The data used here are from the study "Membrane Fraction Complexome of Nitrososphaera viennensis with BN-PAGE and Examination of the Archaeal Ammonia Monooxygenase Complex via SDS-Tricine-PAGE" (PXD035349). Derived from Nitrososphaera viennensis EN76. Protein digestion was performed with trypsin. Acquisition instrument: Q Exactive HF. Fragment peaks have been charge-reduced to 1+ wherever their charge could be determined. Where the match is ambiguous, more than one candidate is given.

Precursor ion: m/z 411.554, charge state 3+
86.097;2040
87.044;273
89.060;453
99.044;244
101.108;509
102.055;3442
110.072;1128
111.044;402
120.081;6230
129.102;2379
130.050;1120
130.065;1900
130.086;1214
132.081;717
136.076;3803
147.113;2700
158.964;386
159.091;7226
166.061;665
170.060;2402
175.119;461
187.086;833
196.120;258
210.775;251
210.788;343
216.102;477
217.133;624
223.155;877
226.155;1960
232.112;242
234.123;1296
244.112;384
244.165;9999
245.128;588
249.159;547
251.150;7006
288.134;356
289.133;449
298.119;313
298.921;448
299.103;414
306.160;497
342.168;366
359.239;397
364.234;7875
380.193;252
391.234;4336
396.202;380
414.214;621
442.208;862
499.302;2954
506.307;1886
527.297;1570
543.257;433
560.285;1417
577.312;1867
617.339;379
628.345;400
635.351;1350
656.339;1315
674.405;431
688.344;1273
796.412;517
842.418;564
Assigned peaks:
86.10	imm. L/I
101.11	imm. K
102.06	imm. E
110.07	imm. H
120.08	imm. F
129.10	y1-H2O
130.09	y1-NH3
136.08	imm. Y
147.11	y1
159.09	imm. W
196.12	y3++
217.13	int. FP-CO
223.16	a2
226.16	y2-H2O
244.17	y2
245.13	int. FP
251.15	b2
364.23	b3
391.23	y3
414.21	int. HLY
499.30	a4
527.30	b4
543.26	int. HLYE
560.29	y8++
577.31	y4
628.35	a5
656.34	b5
688.34	y5-H2O
842.42	b6
Ranking:
1. LHLYEWFPK 0.99
PTMs: none
Molecular formula: C63H85N13O13
Calculated mass: 1231.6390 Da
Matched intensity: 77%
Bond coverage: 8 of 8
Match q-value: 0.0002
Source protein: A-type ATP synthase subunit I (atpI, A0A060HN12)
Precursor neutral mass: 1231.640 Da
Residues the ladder does not order: none